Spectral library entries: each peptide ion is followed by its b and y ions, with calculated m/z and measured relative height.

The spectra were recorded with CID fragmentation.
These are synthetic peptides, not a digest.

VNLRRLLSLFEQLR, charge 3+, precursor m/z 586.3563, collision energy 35
175.119	7	y1
214.119	3	b2
288.203	3	y2
320.206	11	b5(2+)
346.690	3	y5(2+)
376.748	3	b6(2+)
403.232	2	y6(2+)
416.262	26	y3
433.290	3	b7(2+)
476.806	7	b8(2+)
483.304	3	b4
503.290	1	y8(2+)
533.348	13	b9(2+)
545.304	30	y4
606.882	12	b10(2+)
637.883	7	y10(2+)
639.405	2	b5
671.404	83	b11(2+)
692.373	59	y5
715.933	2	y11(2+)
735.433	100	b12(2+)
752.489	2	b6
772.475	2	y12(2+)
791.975	26	b13(2+)
805.457	21	y6
892.489	28	y7
1005.573	6	y8
1118.657	5	y9

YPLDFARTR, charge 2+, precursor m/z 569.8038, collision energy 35
175.119	22	y1
252.156	2	y4(2+)
261.123	11	b2
276.167	11	y2
325.690	88	y5(2+)
374.207	6	b3
383.204	27	y6(2+)
432.268	7	y3
439.746	28	y7(2+)
482.748	9	b8(2+)
488.272	100	y8(2+)
489.234	62	b4
503.305	15	y4
636.303	4	b5
650.373	74	y5
707.340	5	b6
765.400	26	y6
863.441	6	b7
878.484	7	y7
964.489	15	b8

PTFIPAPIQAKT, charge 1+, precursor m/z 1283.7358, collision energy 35
447.256	1	y4
459.260	1	b4
556.313	2	b5
560.340	2	y5
627.350	5	b6
657.393	33	y6
724.403	5	b7
728.430	2	y7
825.483	100	y8
837.487	10	b8
938.567	13	y9
965.545	10	b9
1036.583	20	b10
1085.635	10	y10
1164.678	35	b11
1186.683	3	y11

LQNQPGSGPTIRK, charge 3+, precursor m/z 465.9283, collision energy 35
242.150	10	b2
336.214	2	y6(2+)
456.767	9	y9(2+)
484.251	2	b4
520.796	3	y10(2+)
577.817	100	y11(2+)
614.398	1	y5
641.847	12	y12(2+)
912.526	2	y9

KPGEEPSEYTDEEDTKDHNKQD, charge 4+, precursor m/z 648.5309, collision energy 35
226.155	2	b2
262.103	2	y2
321.154	3	y5(2+)
363.177	2	b7(2+)
390.198	1	y3
410.518	1	y10(3+)
412.219	3	b4
427.698	3	b8(2+)
442.715	1	y7(2+)
453.532	1	y11(3+)
491.874	6	y12(3+)
493.239	13	y8(2+)
504.241	3	y4
509.230	5	b9(2+)
525.557	26	y13(3+)
541.262	14	b5
550.752	8	y9(2+)
559.754	6	b10(2+)
579.911	43	y14(3+)
612.599	3	b16(3+)
615.273	15	y10(2+)
617.267	19	b11(2+)
622.926	3	y15(3+)
638.314	2	b6
679.795	16	y11(2+)
681.788	1	b12(2+)
684.287	12	y17(3+)
696.627	3	b18(3+)
725.346	10	b7
727.301	3	y18(3+)
734.642	1	b19(3+)
737.308	76	y12(2+)
756.327	2	y6
770.316	2	y19(3+)
777.340	11	b20(3+)
787.832	100	y13(2+)
789.323	23	y20(3+)
803.823	3	b14(2+)
820.026	5	b21(3+)
821.674	20	y21(3+)
854.389	32	b8
869.364	67	y14(2+)
933.885	8	y15(2+)
975.908	4	b17(2+)
977.401	4	y16(2+)
985.470	2	y8
1017.452	12	b9
1025.927	4	y17(2+)
1118.500	1	b10

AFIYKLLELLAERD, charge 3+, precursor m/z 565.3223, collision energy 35
219.113	8	b2
290.146	3	y2
302.158	7	y5(2+)
332.197	4	b3
358.701	6	y6(2+)
419.188	30	y3
423.222	4	y7(2+)
425.265	2	b7(2+)
490.226	100	y4
495.260	2	b4
536.306	2	y9(2+)
546.329	23	b9(2+)
600.353	3	y10(2+)
603.310	98	y5
623.355	3	b5
638.389	36	b11(2+)
681.885	33	y11(2+)
702.911	5	b12(2+)
716.394	6	y6
736.439	2	b6
738.427	57	y12(2+)
780.961	34	b13(2+)
845.436	3	y7
849.523	6	b7
978.566	11	b8
1091.650	19	b9

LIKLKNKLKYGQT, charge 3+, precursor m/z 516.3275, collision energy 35
227.175	10	b2
298.656	1	y5(2+)
355.270	3	b3
419.797	17	b7(2+)
468.209	10	y4
476.339	23	b8(2+)
540.387	10	b9(2+)
596.304	28	y5
621.918	5	b10(2+)
650.429	6	b11(2+)
660.904	100	y11(2+)
709.388	23	y6
710.492	8	b6
714.458	77	b12(2+)
717.446	22	y12(2+)
837.483	2	y7
838.587	2	b7
951.671	2	b8

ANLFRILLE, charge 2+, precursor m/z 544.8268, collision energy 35
186.087	8	b2
261.145	50	y2
299.171	9	b3
374.229	6	y3
414.758	14	b7(2+)
446.240	3	b4
452.287	9	y7(2+)
471.300	52	b8(2+)
487.313	8	y4
509.308	3	y8(2+)
602.341	10	b5
643.414	15	y5
715.425	17	b6
790.482	33	y6
828.509	100	b7
903.566	17	y7
941.593	57	b8

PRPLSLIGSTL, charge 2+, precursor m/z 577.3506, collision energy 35
233.150	21	y2
254.161	33	b2
320.182	4	y3
332.711	2	b6(2+)
377.203	7	y4
389.253	10	b7(2+)
417.763	17	b8(2+)
461.279	21	b9(2+)
464.298	23	b4
490.287	26	y5
511.803	57	b10(2+)
551.330	12	b5
603.371	6	y6
664.414	37	b6
690.403	5	y7
777.498	100	b7
834.520	37	b8
900.540	33	y9
921.552	28	b9
1022.599	7	b10

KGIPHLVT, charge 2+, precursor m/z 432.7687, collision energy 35
219.134	6	y2
267.163	4	b5(2+)
299.208	6	b3
323.705	42	b6(2+)
373.240	100	b7(2+)
469.277	1	y4
533.319	12	b5
566.330	11	y5
646.404	17	b6
736.435	6	y7
745.472	5	b7